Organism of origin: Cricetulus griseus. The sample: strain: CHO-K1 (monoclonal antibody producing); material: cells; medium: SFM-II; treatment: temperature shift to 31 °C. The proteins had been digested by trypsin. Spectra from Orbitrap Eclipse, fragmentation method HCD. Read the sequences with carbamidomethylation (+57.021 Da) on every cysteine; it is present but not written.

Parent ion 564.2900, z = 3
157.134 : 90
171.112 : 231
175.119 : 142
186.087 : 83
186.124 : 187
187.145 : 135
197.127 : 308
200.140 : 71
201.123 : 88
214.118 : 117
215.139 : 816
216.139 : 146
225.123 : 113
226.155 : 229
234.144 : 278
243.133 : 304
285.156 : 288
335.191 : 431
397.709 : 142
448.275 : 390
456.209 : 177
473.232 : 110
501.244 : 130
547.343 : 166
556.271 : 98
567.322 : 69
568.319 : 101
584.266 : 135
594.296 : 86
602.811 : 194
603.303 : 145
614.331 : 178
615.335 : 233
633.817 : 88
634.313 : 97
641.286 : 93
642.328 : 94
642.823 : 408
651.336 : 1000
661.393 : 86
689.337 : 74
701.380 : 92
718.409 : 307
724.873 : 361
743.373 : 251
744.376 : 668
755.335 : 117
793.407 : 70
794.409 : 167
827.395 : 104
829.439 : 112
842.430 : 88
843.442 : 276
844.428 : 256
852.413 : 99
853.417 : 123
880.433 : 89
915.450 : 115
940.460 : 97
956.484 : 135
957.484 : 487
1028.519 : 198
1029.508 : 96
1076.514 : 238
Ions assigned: 234.14: y2+ +SK; 335.19: y3+ +T; 448.28: y4+ +L; 547.34: y5+ +V; 661.39: y6+ +N; 718.41: y7+ +G; 1076.51: y10+ +DDQ; 602.81: y11++ +K; 651.34: y12++ +P; 724.87: y13++ +F; 243.13: b2+ +EL; 701.38: y7-NH3+; 829.44: y8-NH3+; 594.30: y11-NH3++; 642.33: y12-H2O++; 642.82: y12-NH3++; 225.12: b2-H2O+; 827.40: b7-H2O+; 215.14: a2+; 186.09: int(QG); 186.12: int(NV-CO); 214.12: int(NV); 226.16: int(PK); 456.21: int(PKDD); 584.27: int(PKDDQ); 641.29: int(PKDDQG)
First choice: ELFPKDDQGNVLTSK
Confidence: very high, 99%
Modified residues: none
Monoisotopic mass: 1689.8574 Da
Precursor error: -5.4 ppm
Residues whose order the peaks leave open: E1-L2, D6-Q8, S14-K15
Looks chimeric with: VANVELYYR (2+), giving 171.11: b2+; 175.12: y1+; 285.16: b3+; 501.24: y3+; 614.33: y4+; 743.37: y5+; 956.48: y7+